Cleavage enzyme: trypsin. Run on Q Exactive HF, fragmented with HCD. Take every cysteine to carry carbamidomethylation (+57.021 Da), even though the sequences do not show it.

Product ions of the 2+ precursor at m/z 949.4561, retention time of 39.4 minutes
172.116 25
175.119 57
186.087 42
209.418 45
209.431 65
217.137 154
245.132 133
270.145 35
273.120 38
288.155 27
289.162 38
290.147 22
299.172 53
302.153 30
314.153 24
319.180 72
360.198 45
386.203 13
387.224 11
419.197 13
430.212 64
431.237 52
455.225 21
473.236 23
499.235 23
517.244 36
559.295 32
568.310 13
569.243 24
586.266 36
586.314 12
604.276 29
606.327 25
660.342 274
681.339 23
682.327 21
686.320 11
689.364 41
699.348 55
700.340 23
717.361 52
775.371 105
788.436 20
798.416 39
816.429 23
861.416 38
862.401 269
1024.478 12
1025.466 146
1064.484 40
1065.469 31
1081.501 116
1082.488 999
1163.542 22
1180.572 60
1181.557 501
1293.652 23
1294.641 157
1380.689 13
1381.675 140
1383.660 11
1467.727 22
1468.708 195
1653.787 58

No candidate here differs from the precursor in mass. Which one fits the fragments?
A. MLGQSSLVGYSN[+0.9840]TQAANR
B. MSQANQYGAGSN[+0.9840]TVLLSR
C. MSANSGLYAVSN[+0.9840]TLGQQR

A. A count of matched b and y ions gives 22 for A, 1 for B and 3 for C.

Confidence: secure, 99%
Matched peaks:
| m/z | ion |
|---|---|
| 175.119 | y1 |
| 186.087 | int. GQ |
| 217.137 | a2 |
| 245.132 | b2 |
| 270.145 | int. SSL-H2O |
| 273.120 | int. GQS |
| 288.155 | int. SSL |
| 289.162 | y2 |
| 299.172 | int. LGQ |
| 302.153 | b3 |
| 360.198 | y3 |
| 386.203 | int. LGQS |
| 387.224 | int. SSLV |
| 430.212 | b4 |
| 431.237 | y4 |
| 499.235 | b5-H2O |
| 517.244 | b5 |
| 559.295 | y5 |
| 586.266 | b6-H2O |
| 604.276 | b6 |
| 660.342 | y6 |
| 689.364 | a7 |
| 699.348 | b7-H2O |
| 700.340 | b7-NH3 |
| 717.361 | b7 |
| 775.371 | y7 |
| 788.436 | a8 |
| 798.416 | b8-H2O |
| 816.429 | b8 |
| 862.401 | y8 |
| 1025.466 | y9 |
| 1064.484 | y10-H2O |
| 1065.469 | y10-NH3 |
| 1082.488 | y10 |
| 1163.542 | y11-H2O |
| 1181.557 | y11 |
| 1294.641 | y12 |
| 1381.675 | y13 |
| 1468.708 | y14 |
| 1653.787 | y16 |